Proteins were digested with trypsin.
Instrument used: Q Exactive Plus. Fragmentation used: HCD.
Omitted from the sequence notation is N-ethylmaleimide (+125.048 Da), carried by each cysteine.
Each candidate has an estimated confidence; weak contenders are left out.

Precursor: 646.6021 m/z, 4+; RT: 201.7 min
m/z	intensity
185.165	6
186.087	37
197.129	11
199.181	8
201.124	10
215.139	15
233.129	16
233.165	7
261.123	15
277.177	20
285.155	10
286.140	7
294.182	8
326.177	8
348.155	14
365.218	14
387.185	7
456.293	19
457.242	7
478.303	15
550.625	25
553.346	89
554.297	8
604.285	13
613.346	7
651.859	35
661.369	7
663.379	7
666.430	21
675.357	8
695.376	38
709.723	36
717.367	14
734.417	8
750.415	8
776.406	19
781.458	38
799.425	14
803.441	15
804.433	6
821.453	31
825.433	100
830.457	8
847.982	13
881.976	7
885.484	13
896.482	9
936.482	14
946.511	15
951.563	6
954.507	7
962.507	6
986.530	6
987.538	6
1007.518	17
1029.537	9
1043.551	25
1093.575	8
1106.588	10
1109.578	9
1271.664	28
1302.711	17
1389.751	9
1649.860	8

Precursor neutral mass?
Neutral mass: 2582.379 Da; formula: (m/z − 1.00728) × 4.

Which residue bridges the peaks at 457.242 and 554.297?
Taking the difference yields 97.055, in agreement with proline (P), residue mass 97.053.

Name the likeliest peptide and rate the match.
GQVATPPVAIPYSPVVAHWFYKR (99%)

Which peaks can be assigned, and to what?
b2 = 186.087 | PV internal = 197.129 | PY-CO internal = 233.129 | PY internal = 261.123 | b3 = 285.155 | PPV internal = 294.182 | PYS internal = 348.155 | PPVA internal = 365.218 | b5 = 457.242 | PPVAI internal = 478.303 | y13^3+ = 550.625 | b6 = 554.297 | y4 = 613.346 | y10^2+ = 651.859 | y11^2+ = 695.376 | y18^3+ = 709.723 | b8 = 750.415 | y5 = 799.425 | b9-H2O = 803.441 | b9-NH3 = 804.433 | b9 = 821.453 | y13^2+ = 825.433 | y14^2+ = 881.976 | y6 = 936.482 | y7 = 1007.518 | y8 = 1106.588 | y10 = 1302.711 | y11 = 1389.751 | y13 = 1649.860